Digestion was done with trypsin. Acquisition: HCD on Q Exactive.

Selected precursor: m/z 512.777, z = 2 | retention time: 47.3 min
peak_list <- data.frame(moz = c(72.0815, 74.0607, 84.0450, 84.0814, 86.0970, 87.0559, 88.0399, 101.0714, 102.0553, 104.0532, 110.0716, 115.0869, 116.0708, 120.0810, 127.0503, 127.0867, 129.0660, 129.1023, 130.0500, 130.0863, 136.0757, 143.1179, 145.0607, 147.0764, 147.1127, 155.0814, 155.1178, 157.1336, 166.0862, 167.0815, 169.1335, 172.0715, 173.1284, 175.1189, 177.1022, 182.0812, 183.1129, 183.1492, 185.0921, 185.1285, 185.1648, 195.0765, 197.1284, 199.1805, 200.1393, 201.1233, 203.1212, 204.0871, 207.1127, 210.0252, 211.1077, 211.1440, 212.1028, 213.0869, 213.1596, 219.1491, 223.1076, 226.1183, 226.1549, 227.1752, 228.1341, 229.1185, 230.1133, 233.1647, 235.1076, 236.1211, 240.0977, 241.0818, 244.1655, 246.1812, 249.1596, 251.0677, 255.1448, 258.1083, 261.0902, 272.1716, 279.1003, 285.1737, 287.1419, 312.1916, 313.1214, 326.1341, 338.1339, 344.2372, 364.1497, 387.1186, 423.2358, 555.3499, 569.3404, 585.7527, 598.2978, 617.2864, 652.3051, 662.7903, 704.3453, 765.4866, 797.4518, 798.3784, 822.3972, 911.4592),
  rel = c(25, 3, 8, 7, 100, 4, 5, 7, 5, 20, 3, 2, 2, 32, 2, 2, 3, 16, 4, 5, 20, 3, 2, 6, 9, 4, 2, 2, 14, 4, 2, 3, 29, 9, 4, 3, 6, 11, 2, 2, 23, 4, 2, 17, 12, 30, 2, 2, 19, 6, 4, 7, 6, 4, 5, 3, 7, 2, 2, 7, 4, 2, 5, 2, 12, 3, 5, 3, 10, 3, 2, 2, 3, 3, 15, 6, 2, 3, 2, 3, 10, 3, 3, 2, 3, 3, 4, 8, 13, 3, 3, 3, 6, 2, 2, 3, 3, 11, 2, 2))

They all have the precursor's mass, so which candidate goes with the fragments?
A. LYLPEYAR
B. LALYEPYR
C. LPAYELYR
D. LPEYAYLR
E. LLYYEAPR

Option E. b and y ions matched: 2 for A, 3 for B, 3 for C, 3 for D and 5 for E.

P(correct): 95%
Fragment assignments:
imm E-H2O 84.0450
imm L/I 86.0970
imm E 102.0553
imm Y 136.0757
y1 175.1189
a2 199.1805
b2 227.1752
y2-NH3 255.1448
y2 272.1716
int. YEA 364.1497
y6 798.3784
y7 911.4592